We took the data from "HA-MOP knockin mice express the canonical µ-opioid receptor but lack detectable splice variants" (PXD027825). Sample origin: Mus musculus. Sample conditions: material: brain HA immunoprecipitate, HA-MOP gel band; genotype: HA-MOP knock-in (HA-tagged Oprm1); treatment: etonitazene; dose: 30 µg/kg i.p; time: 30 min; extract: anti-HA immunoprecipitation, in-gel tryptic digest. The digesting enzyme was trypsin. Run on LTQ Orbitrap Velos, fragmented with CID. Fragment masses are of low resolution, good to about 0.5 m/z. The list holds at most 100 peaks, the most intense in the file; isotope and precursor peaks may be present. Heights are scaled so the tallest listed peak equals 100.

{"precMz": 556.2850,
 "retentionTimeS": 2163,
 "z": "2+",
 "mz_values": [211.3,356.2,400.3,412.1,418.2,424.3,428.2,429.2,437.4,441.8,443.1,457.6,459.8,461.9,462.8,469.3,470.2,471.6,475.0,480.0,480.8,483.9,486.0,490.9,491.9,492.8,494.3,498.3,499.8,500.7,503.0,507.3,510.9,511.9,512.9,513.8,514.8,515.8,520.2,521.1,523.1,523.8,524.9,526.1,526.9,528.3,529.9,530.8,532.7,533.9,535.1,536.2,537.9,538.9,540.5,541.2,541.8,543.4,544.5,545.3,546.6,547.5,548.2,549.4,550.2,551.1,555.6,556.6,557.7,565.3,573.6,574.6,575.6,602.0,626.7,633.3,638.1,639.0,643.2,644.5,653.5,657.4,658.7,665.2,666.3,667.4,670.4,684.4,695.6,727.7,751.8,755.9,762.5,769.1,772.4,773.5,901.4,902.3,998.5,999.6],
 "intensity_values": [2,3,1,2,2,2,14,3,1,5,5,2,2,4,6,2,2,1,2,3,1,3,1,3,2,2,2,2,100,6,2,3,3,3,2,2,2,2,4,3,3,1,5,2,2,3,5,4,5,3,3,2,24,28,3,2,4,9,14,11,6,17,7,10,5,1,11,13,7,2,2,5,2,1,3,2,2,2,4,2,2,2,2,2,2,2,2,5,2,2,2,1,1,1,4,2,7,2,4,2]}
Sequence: IPEESQPPSK
Confidence: 0.95
Competing matches: none
Modified residues: none | Calculated mass: 1110.5557 Da | Error: -0.2 ppm | Matched intensity: 33% | Bond coverage: 5 of 9 | Protein: Rap guanine nucleotide exchange factor-like 1 (Rapgefl1, Q68EF8) | Position in protein: 279-288 | Species: Mus musculus | Precursor neutral mass: 1110.555 Da | Order not shown by the fragments: S5-Q6, P7-K10
Fragment matches: 499.8 y9^2+; 547.5 parent-H2O^2+; 428.2 y4; 901.4 y8; 684.4 b6; 772.4 y7; 643.2 y6; 998.5 y9; 429.2 y4 isotope; 902.3 y8 isotope; 999.6 y9 isotope; 773.5 y7 isotope